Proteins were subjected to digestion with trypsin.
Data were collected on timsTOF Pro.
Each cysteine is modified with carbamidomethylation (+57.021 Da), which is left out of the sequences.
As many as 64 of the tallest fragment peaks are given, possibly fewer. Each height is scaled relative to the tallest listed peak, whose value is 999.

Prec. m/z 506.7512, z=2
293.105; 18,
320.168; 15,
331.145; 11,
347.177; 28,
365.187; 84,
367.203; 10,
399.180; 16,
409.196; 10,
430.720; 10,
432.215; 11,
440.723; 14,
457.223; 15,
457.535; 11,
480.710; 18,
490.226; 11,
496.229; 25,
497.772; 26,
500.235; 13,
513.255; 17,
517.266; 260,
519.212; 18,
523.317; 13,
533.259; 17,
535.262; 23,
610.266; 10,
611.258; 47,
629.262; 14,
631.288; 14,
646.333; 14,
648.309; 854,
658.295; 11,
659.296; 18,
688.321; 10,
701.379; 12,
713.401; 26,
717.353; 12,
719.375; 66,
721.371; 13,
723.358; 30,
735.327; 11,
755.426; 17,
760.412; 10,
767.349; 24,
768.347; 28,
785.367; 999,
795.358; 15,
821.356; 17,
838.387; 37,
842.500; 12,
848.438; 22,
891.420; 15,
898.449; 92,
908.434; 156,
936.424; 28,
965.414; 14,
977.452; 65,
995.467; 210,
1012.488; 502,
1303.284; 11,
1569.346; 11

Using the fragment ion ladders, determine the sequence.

The precursor m/z of 506.7512 at charge 2+ translates to a neutral mass of 1011.488 Da.

For the y series, read from the C-terminus and start from water plus a proton (19.018):
y ion 517.266: +498.248 = an unread stretch
y ion 648.309: +131.043 = M
y ion 785.367: +137.058 = H
y ion 898.449: +113.082 = L/I
From the final y ion to the whole peptide (MH+): 114.05 = N

b ions, from the N-terminus, starting at a proton (1.007):
b ion 365.187: +364.180 = an unread stretch
b ion 496.229: +131.042 = M
b ion 610.266: +114.037 = N
b ion 723.358: +113.092 = L/I
b ion 838.387: +115.029 = D
Last b ion to MH+ minus water: 156.10 = R

The peptide NLHMNLDR is the match, with a theoretical mass of 1011.492 Da. Telling L from I takes more than these masses.

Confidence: almost certain, 99%
Identified fragments:
mz,ion
347.177,b3-H2O
365.187,b3
440.723,y7-H2O++
496.229,b4
500.235,y4-NH3
517.266,y4
610.266,b5
631.288,y5-NH3
648.309,y5
723.358,b6
767.349,y6-H2O
768.347,y6-NH3
785.367,y6
821.356,b7-NH3
838.387,b7
898.449,y7
1012.488,precursor